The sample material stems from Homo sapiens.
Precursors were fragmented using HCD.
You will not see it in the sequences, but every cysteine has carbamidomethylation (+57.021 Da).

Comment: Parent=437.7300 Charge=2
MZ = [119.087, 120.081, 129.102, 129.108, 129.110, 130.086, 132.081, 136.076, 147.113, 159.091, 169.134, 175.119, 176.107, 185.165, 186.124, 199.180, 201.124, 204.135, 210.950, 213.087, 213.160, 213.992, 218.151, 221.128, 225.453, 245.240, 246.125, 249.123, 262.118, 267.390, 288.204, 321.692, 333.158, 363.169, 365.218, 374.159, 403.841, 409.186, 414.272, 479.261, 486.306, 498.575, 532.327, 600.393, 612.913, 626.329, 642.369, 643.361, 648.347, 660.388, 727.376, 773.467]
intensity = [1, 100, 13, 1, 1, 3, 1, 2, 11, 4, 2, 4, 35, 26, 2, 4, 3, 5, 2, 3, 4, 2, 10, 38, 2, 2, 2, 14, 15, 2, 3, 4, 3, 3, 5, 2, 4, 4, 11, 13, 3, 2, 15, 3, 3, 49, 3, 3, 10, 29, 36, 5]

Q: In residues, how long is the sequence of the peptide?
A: Length: 7 residues.

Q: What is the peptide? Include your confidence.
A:
- FTFNFAK [0.90]

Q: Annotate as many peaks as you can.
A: 147.113: y1, 218.151: y2, 365.218: y3, 479.261: y4, 626.329: y5, 727.376: y6, 249.123: b2, 129.102: y1-H2O, 130.086: y1-NH3, 201.124: y2-NH3, 221.128: a2, 262.118: int. FN, 333.158: int. NFA, 363.169: int. TFN, 409.186: int. FNF, 120.081: F immonium

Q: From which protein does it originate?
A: DCN1-like protein 1 (DCUN1D1, Q96GG9), residues 160 to 166.